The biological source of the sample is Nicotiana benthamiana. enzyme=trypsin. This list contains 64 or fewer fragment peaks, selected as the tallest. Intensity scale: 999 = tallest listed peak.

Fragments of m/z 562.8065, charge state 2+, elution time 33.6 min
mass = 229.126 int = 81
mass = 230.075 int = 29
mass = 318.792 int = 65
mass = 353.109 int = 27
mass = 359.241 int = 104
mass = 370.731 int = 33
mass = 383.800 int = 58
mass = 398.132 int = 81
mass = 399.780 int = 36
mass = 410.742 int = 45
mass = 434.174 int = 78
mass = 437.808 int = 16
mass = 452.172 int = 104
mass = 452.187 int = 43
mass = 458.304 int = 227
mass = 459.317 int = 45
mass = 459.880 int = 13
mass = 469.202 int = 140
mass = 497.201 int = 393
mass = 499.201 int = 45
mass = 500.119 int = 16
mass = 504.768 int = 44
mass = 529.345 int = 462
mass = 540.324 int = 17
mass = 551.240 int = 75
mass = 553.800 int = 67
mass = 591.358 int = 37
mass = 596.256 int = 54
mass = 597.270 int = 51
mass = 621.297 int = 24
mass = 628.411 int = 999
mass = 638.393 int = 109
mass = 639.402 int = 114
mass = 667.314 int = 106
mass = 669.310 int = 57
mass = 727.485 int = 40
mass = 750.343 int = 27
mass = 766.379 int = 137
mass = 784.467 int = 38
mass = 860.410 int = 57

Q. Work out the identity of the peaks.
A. 359.241 [y3] | 458.304 [y4] | 529.345 [y5] | 628.411 [y6] | 727.485 [y7] | 398.132 [b4] | 497.201 [b5] | 596.256 [b6] | 667.314 [b7] | 766.379 [b8] | 229.126 [y2-NH3] | 469.202 [a5] | 553.800 [prec-H2O++]

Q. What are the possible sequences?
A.
  (-17.03)-QGDNVVAVLAR (confident)

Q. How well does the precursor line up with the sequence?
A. Theory gives m/z 562.8066; the error is then -0.1 ppm.

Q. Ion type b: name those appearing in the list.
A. b4, b5, b6, b7 and b8.

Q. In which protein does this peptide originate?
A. Uncharacterized protein LOC104210178 (LOC104210178, A0A1U7V6E6, Nicotiana sylvestris), residues 106 to 116; number of other genes with the same peptide: 3.

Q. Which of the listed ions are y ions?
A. y3, y4, y5, y6 and y7.